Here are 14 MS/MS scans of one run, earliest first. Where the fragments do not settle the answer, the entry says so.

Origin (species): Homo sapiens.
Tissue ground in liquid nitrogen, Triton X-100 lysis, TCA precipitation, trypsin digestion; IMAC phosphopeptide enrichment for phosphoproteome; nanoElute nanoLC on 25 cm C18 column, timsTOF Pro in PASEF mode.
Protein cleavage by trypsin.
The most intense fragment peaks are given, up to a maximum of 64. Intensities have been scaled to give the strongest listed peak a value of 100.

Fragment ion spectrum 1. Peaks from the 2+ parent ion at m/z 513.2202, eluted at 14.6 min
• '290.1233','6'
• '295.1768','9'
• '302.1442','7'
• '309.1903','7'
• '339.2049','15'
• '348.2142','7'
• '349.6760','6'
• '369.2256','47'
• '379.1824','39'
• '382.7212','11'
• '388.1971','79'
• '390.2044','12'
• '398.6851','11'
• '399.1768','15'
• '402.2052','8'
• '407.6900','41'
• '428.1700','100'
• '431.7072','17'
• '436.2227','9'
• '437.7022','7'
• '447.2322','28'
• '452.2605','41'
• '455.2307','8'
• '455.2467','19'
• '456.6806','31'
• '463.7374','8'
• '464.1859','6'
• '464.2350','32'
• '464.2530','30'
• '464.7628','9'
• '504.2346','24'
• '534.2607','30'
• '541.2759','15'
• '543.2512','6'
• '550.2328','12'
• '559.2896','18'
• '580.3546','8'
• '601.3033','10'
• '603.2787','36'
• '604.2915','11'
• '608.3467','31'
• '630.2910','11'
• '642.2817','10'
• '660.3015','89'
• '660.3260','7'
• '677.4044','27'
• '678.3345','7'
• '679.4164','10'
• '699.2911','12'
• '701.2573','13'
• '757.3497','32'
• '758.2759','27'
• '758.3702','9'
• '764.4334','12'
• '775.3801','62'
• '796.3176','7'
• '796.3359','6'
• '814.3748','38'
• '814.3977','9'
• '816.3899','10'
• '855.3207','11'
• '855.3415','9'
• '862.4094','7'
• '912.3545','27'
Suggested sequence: LGPGS(+79.97)SGGSAR
Conf.: probable, 95%
Mods: phosphorylation on S5 | Formula: C37H65N14O18P | Matched intensity: 45%
Assignments:
y7-H3PO4^2+	302.14
y9-H3PO4^2+	379.18
y4	390.20
y10-H3PO4^2+	407.69
y9^2+	428.17
y5	447.23
y10^2+	456.68
parent-H3PO4^2+	464.24
y6	534.26
y7-H3PO4	603.28
y8-H3PO4	660.30
y7	701.26
y9-H3PO4	757.35
y8	758.28
y10-H3PO4	814.37
y9	855.34
y10	912.35

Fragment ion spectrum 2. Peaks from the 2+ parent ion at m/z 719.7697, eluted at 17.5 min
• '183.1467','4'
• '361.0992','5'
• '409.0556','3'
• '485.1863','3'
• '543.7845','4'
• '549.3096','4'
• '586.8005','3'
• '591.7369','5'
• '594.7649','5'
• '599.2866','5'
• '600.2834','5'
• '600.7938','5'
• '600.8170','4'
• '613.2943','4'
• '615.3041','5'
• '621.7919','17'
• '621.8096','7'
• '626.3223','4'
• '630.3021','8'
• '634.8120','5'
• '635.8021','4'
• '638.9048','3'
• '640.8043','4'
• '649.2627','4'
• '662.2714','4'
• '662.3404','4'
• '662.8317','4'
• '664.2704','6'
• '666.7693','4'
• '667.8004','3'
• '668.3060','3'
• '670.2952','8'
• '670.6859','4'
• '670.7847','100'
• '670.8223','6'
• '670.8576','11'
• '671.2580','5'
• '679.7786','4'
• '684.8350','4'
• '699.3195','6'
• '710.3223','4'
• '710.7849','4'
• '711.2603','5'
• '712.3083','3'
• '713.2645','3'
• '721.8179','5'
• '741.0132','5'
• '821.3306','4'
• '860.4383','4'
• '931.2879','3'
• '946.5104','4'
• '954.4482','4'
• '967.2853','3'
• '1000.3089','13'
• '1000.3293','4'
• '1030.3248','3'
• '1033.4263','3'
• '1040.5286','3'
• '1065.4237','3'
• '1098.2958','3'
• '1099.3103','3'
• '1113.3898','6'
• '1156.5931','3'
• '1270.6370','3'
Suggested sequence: KVLS(+79.97)DS(+79.97)EDEEK
Conf.: secure, 99%
Mods: phosphorylation on S4 and phosphorylation on S6 | Formula: C52H89N13O30P2 | Matched intensity: 36%
Assignments:
y5	649.26
parent-H3PO4^2+	670.78
parent-NH3^2+	711.26
b7-H3PO4	821.33
y7	931.29
y8-H3PO4	1000.31
b9-H3PO4	1065.42
y8	1098.30
y9-H3PO4	1113.39

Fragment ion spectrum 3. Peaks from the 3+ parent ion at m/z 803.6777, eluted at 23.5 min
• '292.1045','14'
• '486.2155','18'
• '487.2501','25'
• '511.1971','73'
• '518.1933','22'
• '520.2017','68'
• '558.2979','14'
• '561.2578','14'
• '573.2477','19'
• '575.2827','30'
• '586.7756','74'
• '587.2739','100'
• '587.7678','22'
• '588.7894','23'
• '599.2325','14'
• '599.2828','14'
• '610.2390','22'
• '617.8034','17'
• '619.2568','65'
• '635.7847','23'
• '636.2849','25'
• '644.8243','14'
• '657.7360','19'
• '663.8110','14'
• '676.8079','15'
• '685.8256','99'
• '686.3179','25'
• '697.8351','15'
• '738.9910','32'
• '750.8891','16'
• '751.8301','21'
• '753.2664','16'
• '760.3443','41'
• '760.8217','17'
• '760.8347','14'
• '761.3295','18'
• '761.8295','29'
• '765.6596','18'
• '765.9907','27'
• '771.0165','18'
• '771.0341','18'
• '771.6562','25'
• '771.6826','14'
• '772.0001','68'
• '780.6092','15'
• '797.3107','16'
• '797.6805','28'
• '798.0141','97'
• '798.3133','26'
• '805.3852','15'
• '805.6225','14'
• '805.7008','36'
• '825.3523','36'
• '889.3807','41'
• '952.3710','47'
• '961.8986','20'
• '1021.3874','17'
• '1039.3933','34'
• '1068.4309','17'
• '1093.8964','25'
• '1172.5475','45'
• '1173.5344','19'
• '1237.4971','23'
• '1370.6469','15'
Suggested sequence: AC(+57.02)RS(+79.97)PTAQSPTPSVEADSPDQK
Conf.: favoured, 80%
Other candidates: AC(+57.02)RSPT(+79.97)AQSPTPSVEADSPDQK - outside chance, 5%
Assignments for the first candidate:
y9-NH3^2+	486.22
y4	487.25
b9-H2O^2+	511.20
b9^2+	520.20
y11^2+	586.78
y11^2+ 13C	587.27
b11-H2O^2+	610.24
b11^2+	619.26
y13-H2O^2+	676.81
y13^2+	685.83
b14-H2O^2+	751.83
b6	753.27
y7	760.34
b14^2+	760.83
b14^2+ 13C	761.33
b14^2+ 13C2	761.83
parent-H3PO4^3+	771.03
parent-H2O^3+	797.68
parent-NH3^3+	798.01
b15^2+	825.35
y8	889.38
b8	952.37
b18^2+	961.90
b9-H2O	1021.39
b9	1039.39
y11	1172.55
b11	1237.50
y13	1370.65

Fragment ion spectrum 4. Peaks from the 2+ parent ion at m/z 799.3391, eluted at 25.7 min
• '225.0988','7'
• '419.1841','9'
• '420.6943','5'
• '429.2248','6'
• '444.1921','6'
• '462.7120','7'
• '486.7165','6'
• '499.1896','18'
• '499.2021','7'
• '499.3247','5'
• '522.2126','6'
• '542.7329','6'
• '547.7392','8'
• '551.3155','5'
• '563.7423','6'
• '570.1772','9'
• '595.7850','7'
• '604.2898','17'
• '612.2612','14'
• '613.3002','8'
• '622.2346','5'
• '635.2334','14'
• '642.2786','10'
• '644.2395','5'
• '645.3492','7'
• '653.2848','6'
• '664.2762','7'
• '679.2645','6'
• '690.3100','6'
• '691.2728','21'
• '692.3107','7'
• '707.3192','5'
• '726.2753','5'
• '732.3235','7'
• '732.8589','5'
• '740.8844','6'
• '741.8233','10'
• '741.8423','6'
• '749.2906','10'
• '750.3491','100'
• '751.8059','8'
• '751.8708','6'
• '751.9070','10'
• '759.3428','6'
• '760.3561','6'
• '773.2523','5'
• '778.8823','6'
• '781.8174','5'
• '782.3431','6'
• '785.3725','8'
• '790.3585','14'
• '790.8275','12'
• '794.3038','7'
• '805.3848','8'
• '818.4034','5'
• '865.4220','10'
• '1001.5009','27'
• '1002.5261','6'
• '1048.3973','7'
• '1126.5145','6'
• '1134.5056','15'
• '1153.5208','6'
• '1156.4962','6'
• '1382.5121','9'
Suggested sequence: YES(+79.97)HPVC(+57.02)ADLQAK
Conf.: probable, 90%
Mods: phosphorylation on S3 and carbamidomethylation on C7 | Formula: C65H101N18O25PS | Matched intensity: 33%
Assignments:
b4-H3PO4	499.19
y11-H3PO4^2+	604.29
y6	645.35
y11^2+	653.28
b12^2+	726.28
parent-H3PO4^2+	750.35
parent-NH3^2+	790.83
y7	805.38
y9	1001.50

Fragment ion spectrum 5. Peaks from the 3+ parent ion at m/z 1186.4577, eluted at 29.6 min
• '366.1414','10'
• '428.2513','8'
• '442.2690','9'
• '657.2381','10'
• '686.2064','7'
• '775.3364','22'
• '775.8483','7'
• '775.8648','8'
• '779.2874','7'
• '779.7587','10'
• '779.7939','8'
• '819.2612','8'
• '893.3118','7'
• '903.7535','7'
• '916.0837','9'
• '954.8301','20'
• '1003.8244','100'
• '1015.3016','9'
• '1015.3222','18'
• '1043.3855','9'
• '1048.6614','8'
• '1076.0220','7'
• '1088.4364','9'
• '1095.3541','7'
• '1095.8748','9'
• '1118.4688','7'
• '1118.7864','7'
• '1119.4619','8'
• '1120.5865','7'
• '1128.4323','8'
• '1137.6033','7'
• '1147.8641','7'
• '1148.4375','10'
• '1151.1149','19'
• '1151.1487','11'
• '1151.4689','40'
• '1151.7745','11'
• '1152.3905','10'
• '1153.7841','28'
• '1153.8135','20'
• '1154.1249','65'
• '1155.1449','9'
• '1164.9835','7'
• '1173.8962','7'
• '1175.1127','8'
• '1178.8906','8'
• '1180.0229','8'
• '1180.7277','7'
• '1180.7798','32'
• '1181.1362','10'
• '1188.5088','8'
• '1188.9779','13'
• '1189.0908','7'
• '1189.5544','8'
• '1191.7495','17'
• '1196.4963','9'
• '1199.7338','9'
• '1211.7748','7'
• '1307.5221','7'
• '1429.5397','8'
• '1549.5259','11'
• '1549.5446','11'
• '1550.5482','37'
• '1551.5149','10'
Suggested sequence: GPTSSPC(+57.02)EEEGDEGEEDRTS(+79.97)DLRDEASS(+79.97)VTR
Conf.: outside chance, 10%
Other candidates: GPTSSPC(+57.02)EEEGDEGEEDRTS(+79.97)DLRDEAS(+79.97)SVTR - outside chance, 10%; GPTSS(+79.97)PC(+57.02)EEEGDEGEEDRTSDLRDEASS(+79.97)VTR - outside chance, 5%; GPTSS(+79.97)PC(+57.02)EEEGDEGEEDRTSDLRDEAS(+79.97)SVTR - outside chance, 5%; something unlisted - favoured, 70%
Assignments for the first candidate:
parent-H3PO4^3+	1153.78
parent-H3PO4^3+ 13C	1154.12
y20-H3PO4^2+	1164.98
parent-NH3^3+	1180.78
b23^2+	1307.52
b25^2+	1429.54

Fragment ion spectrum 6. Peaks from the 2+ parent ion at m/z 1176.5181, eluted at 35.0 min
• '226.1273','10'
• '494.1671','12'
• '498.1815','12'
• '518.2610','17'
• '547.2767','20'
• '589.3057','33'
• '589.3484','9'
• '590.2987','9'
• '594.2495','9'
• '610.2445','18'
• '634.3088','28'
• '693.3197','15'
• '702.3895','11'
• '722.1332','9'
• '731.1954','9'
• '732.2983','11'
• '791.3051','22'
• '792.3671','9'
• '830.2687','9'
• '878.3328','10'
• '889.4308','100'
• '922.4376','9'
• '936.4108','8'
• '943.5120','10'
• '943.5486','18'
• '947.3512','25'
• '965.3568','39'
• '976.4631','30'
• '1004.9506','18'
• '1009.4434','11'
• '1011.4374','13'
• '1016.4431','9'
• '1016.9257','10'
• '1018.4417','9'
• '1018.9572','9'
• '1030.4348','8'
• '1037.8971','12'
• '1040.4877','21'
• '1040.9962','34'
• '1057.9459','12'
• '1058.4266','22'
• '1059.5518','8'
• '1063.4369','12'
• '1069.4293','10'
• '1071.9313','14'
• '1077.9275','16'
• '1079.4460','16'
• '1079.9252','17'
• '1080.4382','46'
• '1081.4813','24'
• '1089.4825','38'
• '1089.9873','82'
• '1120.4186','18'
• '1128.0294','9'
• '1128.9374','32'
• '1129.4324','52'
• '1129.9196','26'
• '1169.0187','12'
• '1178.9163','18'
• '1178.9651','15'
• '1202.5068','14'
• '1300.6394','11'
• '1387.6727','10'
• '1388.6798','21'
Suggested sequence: SSPGDS(+79.97)PSAVSPNLSPSASPTSSR
Conf.: favoured, 65%
Other candidates: SSPGDSPS(+79.97)AVSPNLSPSASPTSSR - outside chance, 15%; something unlisted - outside chance, 20%
Assignments for the first candidate:
y5	547.28
b7-H3PO4	610.24
y6	634.31
y9	889.43
b10-H2O	947.35
b10	965.36
y10	976.46
y22-H3PO4^2+	1040.49
y22-H3PO4^2+ 13C	1041.00
y22^2+	1089.48
y22^2+ 13C	1089.99
y13	1300.64
y14	1387.67

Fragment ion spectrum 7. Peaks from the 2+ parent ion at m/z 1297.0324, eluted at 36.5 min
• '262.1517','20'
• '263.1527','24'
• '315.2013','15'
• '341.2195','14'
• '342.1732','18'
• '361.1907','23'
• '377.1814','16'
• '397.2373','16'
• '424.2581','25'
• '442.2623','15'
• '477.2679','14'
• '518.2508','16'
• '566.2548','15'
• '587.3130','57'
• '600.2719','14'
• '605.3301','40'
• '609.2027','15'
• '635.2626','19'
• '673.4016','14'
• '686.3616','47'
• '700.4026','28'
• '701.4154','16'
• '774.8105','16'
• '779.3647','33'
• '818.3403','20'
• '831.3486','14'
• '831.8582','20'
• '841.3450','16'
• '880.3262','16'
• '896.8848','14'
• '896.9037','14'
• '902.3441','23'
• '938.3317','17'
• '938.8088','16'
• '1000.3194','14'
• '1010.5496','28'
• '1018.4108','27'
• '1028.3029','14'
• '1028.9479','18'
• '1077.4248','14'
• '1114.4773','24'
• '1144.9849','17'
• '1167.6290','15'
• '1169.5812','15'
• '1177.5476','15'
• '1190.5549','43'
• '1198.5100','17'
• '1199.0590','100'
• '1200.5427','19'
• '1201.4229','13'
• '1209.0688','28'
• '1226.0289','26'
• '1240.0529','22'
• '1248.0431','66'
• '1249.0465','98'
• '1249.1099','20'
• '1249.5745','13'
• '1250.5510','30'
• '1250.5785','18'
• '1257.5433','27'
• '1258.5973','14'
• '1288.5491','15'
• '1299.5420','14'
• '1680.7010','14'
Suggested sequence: VQLTYLPHGC(+57.02)PKTS(+79.97)S(+79.97)EEEDSR
Conf.: favoured, 70%
Other candidates: VQLTYLPHGC(+57.02)PKT(+79.97)SS(+79.97)EEEDSR - outside chance, 15%; VQLTYLPHGC(+57.02)PKT(+79.97)S(+79.97)SEEEDSR - outside chance, 15%
Assignments for the first candidate:
y2	262.15
b3	341.22
y3	377.18
b4-H2O	424.26
b4	442.26
b5-H2O	587.31
b5	605.33
y5	635.26
b6-H2O	700.40
y15^2+	938.33
y8-H3PO4	1000.32
b10	1169.58
y20-H3PO4^2+	1198.51
parent-H3PO4^2+	1248.04

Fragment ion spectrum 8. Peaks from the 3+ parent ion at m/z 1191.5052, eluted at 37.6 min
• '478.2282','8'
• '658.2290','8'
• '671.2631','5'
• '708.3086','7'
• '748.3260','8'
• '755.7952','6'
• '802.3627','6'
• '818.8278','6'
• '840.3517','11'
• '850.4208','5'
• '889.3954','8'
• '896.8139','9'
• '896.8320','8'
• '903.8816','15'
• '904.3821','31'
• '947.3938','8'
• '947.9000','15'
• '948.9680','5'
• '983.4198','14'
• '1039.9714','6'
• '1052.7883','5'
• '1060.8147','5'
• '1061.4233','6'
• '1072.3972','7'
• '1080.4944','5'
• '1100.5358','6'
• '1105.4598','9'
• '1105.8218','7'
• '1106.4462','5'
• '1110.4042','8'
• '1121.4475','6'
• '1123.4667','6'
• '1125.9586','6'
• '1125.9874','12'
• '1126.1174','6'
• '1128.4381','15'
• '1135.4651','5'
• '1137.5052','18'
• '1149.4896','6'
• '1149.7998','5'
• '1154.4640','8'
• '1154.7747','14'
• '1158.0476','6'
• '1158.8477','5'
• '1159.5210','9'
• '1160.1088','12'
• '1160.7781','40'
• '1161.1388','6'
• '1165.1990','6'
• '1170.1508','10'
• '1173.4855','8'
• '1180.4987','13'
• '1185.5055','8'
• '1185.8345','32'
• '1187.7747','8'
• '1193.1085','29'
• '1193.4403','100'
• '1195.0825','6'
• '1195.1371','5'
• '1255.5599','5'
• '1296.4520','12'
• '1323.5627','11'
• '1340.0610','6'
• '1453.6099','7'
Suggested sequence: NGS(+79.97)PSLGRDSPDTMLASPQEEGEGPSSTTESSER
Conf.: outside chance, 20%
Other candidates: NGSPSLGRDS(+79.97)PDTMLASPQEEGEGPSSTTESSER - outside chance, 20%; NGSPS(+79.97)LGRDSPDTMLASPQEEGEGPSSTTESSER - outside chance, 5%; something unlisted - uncertain, 55%
Assignments for the first candidate:
y4	478.23
y6	708.31
b16^2+	840.35
y17^2+	903.88
y17^2+ 13C	904.38
y18^2+	947.39
y18^2+ 13C	947.90
y9	983.42
y10	1080.49
y11	1137.51
parent-H3PO4^3+	1158.85
parent-H2O^3+	1185.51
parent-NH3^3+	1185.83
y13	1323.56

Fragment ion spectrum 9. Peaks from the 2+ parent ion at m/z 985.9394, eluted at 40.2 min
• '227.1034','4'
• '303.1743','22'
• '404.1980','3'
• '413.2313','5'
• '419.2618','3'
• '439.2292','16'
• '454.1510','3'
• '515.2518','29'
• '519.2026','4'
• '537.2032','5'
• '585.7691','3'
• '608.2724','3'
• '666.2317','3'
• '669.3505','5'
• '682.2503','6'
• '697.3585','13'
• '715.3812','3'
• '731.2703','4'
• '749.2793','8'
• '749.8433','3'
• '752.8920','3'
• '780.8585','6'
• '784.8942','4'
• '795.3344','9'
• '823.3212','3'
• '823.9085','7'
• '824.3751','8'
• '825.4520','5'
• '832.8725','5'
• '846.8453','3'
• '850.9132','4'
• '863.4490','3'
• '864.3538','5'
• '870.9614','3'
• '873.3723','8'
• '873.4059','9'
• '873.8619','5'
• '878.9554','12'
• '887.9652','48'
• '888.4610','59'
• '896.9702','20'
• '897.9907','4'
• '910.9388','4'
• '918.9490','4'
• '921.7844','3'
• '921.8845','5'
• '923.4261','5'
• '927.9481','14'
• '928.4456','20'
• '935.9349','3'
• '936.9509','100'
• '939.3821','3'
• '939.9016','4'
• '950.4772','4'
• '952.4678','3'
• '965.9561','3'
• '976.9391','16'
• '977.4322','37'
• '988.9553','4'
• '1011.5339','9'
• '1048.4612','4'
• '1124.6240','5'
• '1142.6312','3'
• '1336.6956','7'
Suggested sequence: KPSGS(+79.97)PDLWKLS(+79.97)PDQR
Conf.: probable, 95%
Mods: phosphorylation on S5 and phosphorylation on S12 | Formula: C80H129N23O31P2 | Matched intensity: 52%
Assignments:
y2	303.17
b5-H3PO4	439.23
y4	515.25
b5	537.20
y5	682.25
y6-H3PO4	697.36
b7-H2O	731.27
b7	749.28
y13-H3PO4^2+	780.86
y6	795.33
y14-H3PO4^2+	824.38
y7-H3PO4	825.45
y14-H2O^2+	864.35
y14^2+	873.37
y15^2+	921.88
y7	923.43
parent-H3PO4^2+	936.95
b9-H3PO4	950.48
parent-H2O^2+	976.94
parent-NH3^2+	977.43
y8-H3PO4	1011.53
y9-H3PO4	1124.62
y11-H3PO4	1336.70

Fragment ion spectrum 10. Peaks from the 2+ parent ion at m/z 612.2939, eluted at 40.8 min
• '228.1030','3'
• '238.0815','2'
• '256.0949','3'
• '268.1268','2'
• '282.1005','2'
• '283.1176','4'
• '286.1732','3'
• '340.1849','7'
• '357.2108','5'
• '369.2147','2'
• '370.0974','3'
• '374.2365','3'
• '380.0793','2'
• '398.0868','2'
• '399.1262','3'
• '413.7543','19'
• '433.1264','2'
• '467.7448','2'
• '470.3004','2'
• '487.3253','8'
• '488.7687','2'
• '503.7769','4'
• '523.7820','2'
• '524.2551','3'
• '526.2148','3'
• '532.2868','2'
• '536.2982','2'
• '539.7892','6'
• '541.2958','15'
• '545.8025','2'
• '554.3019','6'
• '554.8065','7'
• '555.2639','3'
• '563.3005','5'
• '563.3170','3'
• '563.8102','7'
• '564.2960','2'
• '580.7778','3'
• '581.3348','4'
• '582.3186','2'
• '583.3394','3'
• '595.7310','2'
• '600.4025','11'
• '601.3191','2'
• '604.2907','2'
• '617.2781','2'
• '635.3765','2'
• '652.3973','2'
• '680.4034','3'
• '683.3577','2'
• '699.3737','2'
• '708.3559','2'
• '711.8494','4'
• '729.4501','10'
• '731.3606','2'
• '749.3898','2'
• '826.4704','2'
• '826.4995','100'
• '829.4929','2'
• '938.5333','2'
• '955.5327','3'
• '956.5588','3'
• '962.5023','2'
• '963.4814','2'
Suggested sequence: S(+79.97)TEPELIQVK
Conf.: probable, 85%
Other candidates: ST(+79.97)EPELIQVK - outside chance, 15%
Mods: phosphorylation on S1 | Formula: C50H87N12O21P | Matched intensity: 55%
Assignments for the first candidate:
int. PEL	340.18
y3-NH3	357.21
a3	370.10
y3	374.24
b3-H2O	380.08
y7^2+	413.75
y4-NH3	470.30
y4	487.33
b5-H3PO4	526.21
parent-H3PO4^2+	563.32
y5	600.40
y6	729.45
y7	826.50
y8-NH3	938.53
y8	955.53

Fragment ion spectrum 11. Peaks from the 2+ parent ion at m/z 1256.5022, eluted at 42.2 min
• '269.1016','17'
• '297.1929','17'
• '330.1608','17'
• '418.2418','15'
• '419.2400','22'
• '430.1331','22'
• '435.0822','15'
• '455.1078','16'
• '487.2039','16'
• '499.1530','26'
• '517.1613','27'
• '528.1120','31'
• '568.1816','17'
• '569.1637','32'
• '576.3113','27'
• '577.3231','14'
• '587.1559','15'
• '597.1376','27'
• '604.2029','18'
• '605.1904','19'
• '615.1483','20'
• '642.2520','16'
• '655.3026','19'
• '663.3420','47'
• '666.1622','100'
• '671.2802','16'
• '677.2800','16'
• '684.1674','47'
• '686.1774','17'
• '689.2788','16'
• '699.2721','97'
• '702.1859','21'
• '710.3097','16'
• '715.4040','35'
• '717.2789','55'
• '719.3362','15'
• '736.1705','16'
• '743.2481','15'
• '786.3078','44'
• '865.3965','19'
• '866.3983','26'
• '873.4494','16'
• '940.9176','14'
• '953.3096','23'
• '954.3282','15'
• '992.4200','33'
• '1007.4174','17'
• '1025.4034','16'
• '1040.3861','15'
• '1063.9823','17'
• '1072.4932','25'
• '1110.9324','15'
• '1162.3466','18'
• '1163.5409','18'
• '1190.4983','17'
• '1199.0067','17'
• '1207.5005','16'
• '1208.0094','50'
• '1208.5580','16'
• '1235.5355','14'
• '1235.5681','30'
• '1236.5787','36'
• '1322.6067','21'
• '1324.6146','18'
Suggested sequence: C(+57.02)AS(+79.97)ESSISSSNSPLC(+57.02)DSSFNAPK
Conf.: probable, 85%
Other candidates: something unlisted - outside chance, 15%
Mods: carbamidomethylation on C1, phosphorylation on S3 and carbamidomethylation on C15 | Formula: C97H155N28O44PS2 | Matched intensity: 34%
Assignments:
y3-H2O	297.19
b4-H3PO4	430.13
b5-H3PO4	517.16
b4	528.11
y5	576.31
b5-H2O	597.14
b6-H3PO4	604.20
b5	615.15
y6	663.34
b6-H2O	684.17
b6	702.19
y13-NH3^2+	710.31
b7-H3PO4	717.28
y8	865.40
y18-NH3^2+	940.92
y9-H2O	1007.42
parent-H3PO4^2+	1207.50
y11	1235.57
y11 13C	1236.58
y12	1322.61

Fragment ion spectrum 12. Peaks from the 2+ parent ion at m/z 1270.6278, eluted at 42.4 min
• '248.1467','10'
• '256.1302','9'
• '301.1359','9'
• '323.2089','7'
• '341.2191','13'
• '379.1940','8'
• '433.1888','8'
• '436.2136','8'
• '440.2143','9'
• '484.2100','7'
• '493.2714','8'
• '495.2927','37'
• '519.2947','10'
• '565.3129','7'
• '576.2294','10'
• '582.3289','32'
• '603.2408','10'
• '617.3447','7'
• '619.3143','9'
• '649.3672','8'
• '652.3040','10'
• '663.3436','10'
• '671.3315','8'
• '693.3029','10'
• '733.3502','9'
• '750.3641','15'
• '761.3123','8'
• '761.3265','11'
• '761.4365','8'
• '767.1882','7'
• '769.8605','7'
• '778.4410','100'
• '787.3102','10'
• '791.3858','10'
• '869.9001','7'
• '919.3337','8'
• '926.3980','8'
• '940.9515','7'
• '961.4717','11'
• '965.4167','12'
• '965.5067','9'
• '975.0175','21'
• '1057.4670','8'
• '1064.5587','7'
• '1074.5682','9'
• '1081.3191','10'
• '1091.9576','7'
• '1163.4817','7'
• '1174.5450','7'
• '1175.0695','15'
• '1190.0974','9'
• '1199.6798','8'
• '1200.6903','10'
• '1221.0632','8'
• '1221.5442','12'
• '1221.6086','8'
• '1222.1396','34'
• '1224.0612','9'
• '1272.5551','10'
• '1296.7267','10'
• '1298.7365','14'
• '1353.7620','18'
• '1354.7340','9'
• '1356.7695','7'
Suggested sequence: NLSPTPAS(+79.97)PNQGPPPQVPVSPGPPK
Conf.: outside chance, 35%
Other candidates: NLSPT(+79.97)PASPNQGPPPQVPVSPGPPK - outside chance, 30%; NLS(+79.97)PTPASPNQGPPPQVPVSPGPPK - outside chance, 25%
Assignments for the first candidate:
y3-H2O	323.21
y3	341.22
y5	495.29
int. PPPQV	519.29
y6	582.33
b7-H2O	663.34
b8-H3PO4	750.36
y8	778.44
b10-H3PO4	961.47
y20-H3PO4^2+	965.51
y22-H3PO4^2+	1064.56
y12	1199.68
y12 13C	1200.69
y13	1296.73
y14	1353.76

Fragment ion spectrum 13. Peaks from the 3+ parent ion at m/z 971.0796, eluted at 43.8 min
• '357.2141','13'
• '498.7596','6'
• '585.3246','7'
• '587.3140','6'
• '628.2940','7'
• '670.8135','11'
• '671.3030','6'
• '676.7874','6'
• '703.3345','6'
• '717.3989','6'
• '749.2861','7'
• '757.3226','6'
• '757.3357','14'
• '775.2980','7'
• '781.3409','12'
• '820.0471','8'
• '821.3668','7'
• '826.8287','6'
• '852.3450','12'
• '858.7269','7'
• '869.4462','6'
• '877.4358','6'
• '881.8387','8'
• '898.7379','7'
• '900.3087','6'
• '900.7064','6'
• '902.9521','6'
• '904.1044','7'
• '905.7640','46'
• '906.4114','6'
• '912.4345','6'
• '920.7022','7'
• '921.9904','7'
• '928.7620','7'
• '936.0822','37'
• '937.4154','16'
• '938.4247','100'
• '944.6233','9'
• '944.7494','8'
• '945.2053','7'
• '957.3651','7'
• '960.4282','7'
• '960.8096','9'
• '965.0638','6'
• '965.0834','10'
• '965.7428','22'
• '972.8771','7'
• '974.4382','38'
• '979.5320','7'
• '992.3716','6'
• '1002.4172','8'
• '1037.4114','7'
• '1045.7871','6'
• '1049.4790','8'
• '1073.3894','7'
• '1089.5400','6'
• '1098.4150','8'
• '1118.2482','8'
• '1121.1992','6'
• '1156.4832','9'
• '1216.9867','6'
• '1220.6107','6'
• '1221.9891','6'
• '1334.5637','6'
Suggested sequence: GSVILDS(+79.97)GHLS(+79.97)TASSSDDLKGEEGSFR
Conf.: outside chance, 10%
Other candidates: GSVILDSGHLS(+79.97)T(+79.97)ASSSDDLKGEEGSFR - outside chance, 5%; GSVILDSGHLSTASS(+79.97)S(+79.97)DDLKGEEGSFR - outside chance, 5%; GSVILDSGHLS(+79.97)TASSS(+79.97)DDLKGEEGSFR - outside chance, 5%; something unlisted - favoured, 75%
Assignments for the first candidate:
b4	357.21
b6	585.32
y14^2+	757.34
y7	781.34
parent-H3PO4^3+	938.42
parent-H2O^3+	965.08
y24^2+	1334.56

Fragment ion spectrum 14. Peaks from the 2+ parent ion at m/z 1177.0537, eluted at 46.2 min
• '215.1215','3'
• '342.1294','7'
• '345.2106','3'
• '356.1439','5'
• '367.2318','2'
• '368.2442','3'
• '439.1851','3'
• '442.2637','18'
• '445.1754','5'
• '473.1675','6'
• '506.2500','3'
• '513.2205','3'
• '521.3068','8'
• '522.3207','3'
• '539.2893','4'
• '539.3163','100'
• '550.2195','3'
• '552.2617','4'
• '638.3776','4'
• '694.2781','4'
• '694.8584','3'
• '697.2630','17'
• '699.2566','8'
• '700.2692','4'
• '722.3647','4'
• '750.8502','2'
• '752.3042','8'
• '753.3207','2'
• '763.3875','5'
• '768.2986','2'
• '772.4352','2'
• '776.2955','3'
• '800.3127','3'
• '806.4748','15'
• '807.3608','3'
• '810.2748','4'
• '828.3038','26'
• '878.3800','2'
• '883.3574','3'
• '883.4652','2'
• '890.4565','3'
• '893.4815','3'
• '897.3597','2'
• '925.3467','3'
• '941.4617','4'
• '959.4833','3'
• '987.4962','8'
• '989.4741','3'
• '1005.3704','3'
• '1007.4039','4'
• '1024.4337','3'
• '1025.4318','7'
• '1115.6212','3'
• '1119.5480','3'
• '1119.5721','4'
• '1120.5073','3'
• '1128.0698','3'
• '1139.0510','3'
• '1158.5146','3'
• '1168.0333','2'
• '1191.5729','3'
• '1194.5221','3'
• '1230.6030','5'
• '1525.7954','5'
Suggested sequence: MPDEPEEPVVAVSS(+79.97)PAVPPPTK
Conf.: favoured, 80%
Other candidates: MPDEPEEPVVAVS(+79.97)SPAVPPPTK - outside chance, 20%
Assignments for the first candidate:
int. PDE	342.13
y3	345.21
int. EPE	356.14
int. PVVA	367.23
y4	442.26
a4	445.18
b4	473.17
y5-H2O	521.31
y5	539.32
int. PEEPV	552.26
y6	638.38
int. PDEPEE	697.26
b6	699.26
a7	800.31
y8	806.47
b7	828.30
a8	897.36
b8	925.35
b9	1024.43
parent-H3PO4^2+	1128.07
parent-H2O^2+	1168.03
b11	1194.52
y12	1230.60
y15	1525.80